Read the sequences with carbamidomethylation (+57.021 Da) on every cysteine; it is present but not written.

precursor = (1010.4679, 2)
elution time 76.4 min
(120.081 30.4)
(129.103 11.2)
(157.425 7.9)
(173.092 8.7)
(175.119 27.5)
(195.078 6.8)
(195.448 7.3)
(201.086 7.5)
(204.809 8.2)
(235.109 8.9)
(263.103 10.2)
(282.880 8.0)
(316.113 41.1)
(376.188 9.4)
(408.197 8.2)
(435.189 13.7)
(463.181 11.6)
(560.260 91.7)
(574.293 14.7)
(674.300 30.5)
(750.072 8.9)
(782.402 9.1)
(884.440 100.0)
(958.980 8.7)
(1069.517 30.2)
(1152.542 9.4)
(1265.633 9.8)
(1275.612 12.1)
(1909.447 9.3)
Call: AEDFLDIM(ox)GQPINPQCR
Reliability: 99%
Lower-ranked matches: none
Mods: oxidation on M8
Calculated monoisotopic mass: 2018.9190 Da
Intensity explained: 77%
Protein match: V-type proton ATPase subunit B, brain isoform (ATP6V1B2, P21281)
Neutral mass: 2018.921 Da
What each peak is:
884.440  y7
560.260  y4
316.113  b3
674.300  y5
120.081  immonium F
1069.517  y9
175.119  y1
435.189  a4
463.181  b4
263.103  internal DF
1265.633  y11-CH4SO
376.188  internal DFL
235.109  internal DF-CO
173.092  a2
201.086  b2

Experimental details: The sample comes from Homo sapiens. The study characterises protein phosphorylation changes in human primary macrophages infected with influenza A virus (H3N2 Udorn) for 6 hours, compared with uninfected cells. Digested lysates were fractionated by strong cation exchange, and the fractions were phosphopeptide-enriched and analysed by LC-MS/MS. Conditions of this sample: material: primary macrophages; treatment: influenza A virus infection (H3N2 Udorn); time: 6 h; extract: phosphopeptide enrichment (iron affinity); method: Q Exactive positive DDA top10 HCD, 110 min gradient. Fragmentation mode: HCD.